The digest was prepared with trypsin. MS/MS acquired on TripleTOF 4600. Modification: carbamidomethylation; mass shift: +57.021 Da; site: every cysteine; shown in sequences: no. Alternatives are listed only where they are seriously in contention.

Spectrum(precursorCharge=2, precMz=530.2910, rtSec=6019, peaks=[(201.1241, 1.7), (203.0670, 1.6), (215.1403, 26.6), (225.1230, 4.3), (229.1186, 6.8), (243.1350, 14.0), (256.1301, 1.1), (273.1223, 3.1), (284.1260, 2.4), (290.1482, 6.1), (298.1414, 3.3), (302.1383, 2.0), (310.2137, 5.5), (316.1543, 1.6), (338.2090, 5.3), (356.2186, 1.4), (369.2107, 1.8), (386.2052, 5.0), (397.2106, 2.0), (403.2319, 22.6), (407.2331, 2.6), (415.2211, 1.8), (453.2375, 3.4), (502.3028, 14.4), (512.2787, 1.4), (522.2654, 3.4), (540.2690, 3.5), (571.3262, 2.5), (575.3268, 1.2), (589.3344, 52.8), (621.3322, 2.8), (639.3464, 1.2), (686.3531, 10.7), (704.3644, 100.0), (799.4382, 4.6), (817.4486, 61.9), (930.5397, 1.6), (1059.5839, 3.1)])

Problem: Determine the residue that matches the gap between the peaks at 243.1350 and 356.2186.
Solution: The observed gap, 113.0836, agrees with the residue mass of leucine or isoleucine (L/I), 113.0841.

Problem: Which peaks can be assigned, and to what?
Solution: 704.3644 y_6 | 817.4486 y_7 | 589.3344 y_5 | 215.1403 a_2 | 403.2319 y_3 | 502.3028 y_4 | 243.1350 b_2 | 686.3531 y_6-H2O | 229.1186 ID internal | 290.1482 y_2 | 338.2090 b_3-H2O | 386.2052 y_3-NH3 | 799.4382 y_7-H2O | 225.1230 b_2-H2O | 540.2690 b_5-H2O | 453.2375 b_4-H2O | 298.1414 IDS-H2O internal | 273.1223 y_2-NH3 | 571.3262 y_5-H2O | 284.1260 DSV-H2O internal | 302.1383 DSV internal | 415.2211 IDSV internal | 201.1241 ID-CO internal | 316.1543 IDS internal | 930.5397 y_8 | 203.0670 DS internal | 356.2186 b_3 | 639.3464 b_6-H2O

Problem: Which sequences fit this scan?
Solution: ELIDSVLDR - 0.99

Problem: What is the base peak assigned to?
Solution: The signal at m/z 704.3644 corresponds to y_6, namely the last 6 residues (DSVLDR), charge 1+.

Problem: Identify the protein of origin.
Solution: Tubulin alpha chain (tubal3.L, Q91831), residues 113 to 121; the same sequence is also encoded elsewhere (other genes: 2).

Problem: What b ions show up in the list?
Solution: b2 and b3.

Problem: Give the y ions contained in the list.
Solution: y2, y3, y4, y5, y6, y7 and y8.